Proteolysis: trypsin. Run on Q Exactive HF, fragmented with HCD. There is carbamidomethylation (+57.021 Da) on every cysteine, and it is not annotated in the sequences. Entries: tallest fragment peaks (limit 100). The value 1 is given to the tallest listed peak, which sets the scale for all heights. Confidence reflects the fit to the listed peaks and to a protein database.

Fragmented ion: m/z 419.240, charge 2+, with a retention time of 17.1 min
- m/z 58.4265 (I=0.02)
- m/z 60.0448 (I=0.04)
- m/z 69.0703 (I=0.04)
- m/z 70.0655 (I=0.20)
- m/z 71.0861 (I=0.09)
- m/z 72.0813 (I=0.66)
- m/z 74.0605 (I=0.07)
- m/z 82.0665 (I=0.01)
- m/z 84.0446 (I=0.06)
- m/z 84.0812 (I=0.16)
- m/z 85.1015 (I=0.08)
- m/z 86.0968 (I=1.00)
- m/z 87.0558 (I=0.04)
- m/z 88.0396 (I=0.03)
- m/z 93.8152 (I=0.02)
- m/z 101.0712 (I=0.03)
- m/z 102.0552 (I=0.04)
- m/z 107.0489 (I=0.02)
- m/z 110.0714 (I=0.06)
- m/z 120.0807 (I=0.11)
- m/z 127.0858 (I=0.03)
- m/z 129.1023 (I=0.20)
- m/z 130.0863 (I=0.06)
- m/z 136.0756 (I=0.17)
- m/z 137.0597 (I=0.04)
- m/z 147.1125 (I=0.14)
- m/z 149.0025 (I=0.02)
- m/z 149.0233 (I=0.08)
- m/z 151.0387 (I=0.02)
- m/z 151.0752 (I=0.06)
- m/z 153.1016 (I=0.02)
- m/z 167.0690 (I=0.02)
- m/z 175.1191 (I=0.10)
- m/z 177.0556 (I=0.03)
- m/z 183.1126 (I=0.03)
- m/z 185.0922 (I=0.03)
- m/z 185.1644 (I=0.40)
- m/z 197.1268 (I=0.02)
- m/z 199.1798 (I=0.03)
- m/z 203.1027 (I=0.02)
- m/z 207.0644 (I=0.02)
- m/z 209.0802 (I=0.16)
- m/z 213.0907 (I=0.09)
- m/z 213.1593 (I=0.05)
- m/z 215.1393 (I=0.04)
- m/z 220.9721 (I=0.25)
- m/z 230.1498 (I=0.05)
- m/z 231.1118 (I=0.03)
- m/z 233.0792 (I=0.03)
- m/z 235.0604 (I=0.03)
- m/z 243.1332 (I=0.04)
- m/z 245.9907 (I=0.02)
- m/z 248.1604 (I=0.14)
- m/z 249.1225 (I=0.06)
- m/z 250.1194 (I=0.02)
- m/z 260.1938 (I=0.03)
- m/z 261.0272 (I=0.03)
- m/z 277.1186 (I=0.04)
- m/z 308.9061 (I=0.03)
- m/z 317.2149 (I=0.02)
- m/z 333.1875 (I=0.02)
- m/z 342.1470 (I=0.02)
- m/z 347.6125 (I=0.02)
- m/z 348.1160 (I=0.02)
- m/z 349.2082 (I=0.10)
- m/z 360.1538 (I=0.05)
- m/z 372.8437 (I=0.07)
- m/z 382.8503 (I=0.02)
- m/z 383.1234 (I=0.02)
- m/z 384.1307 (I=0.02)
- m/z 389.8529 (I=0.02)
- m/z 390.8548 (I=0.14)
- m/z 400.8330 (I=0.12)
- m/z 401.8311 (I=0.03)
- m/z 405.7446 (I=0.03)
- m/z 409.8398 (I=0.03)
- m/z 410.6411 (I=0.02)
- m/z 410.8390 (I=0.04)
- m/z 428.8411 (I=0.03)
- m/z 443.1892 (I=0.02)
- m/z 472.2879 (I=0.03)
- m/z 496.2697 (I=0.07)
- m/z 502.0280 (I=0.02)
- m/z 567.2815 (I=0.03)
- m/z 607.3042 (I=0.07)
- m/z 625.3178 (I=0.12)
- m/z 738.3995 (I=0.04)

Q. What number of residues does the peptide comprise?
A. 7 amino acid residues.

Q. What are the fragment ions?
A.
- y1+, 147.1125
- y2+, 248.1604
- y3+, 349.2082
- y4+, 496.2697
- y5+, 625.3178
- y6+, 738.3995
- b2+, 213.1593
- y1-H2O+, 129.1023
- y1-NH3+, 130.0863
- y2-H2O+, 230.1498
- y5-H2O+, 607.3042
- a2+, 185.1644
- int(TT-H2O), 185.0922
- int(TT), 203.1027
- int(IE-CO), 215.1393
- int(FT-H2O), 231.1118
- int(IE), 243.1332
- int(FT), 249.1225
- int(EF), 277.1186
- imm(V), 72.0813
- imm(T), 74.0605
- imm(E-H2O), 84.0446
- imm(K-NH3), 84.0812
- imm(L/I), 86.0968
- imm(E), 102.0552
- imm(F), 120.0807

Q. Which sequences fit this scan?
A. VIEFTTK - confident